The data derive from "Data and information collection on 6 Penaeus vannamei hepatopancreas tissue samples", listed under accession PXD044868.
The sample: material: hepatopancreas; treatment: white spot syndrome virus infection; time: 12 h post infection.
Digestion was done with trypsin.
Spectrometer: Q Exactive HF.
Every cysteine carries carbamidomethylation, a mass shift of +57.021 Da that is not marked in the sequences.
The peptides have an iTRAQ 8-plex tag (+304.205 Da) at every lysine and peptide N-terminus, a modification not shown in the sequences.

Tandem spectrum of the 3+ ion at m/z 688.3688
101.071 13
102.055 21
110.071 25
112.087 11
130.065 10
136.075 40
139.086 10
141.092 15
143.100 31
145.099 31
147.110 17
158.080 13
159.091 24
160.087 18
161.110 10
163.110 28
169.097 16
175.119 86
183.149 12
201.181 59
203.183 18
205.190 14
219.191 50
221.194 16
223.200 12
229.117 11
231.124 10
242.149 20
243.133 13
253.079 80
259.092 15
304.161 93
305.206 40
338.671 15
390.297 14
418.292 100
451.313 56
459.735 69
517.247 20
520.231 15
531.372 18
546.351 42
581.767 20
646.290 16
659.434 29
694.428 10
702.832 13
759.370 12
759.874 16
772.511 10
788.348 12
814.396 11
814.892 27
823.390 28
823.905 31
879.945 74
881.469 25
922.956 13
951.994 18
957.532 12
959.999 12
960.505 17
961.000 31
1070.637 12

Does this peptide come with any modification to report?
No, nothing to report.

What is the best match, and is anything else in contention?
IQLLEEDLERSEER - 99%

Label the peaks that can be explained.
175.119  y1
304.161  y2
520.231  y4
338.671  y5(2+)
459.735  y7(2+)
517.247  y8(2+)
581.767  y9(2+)
646.290  y10(2+)
702.832  y11(2+)
759.370  y12(2+)
823.390  y13(2+)
418.292  b1
546.351  b2
659.434  b3
772.511  b4
788.348  y6-17
814.396  y13-18(2+)
814.892  y13-17(2+)
390.297  a1
101.071  imm. Q
102.055  imm. E
112.087  imm. R-17
759.874  y12(2+) iso1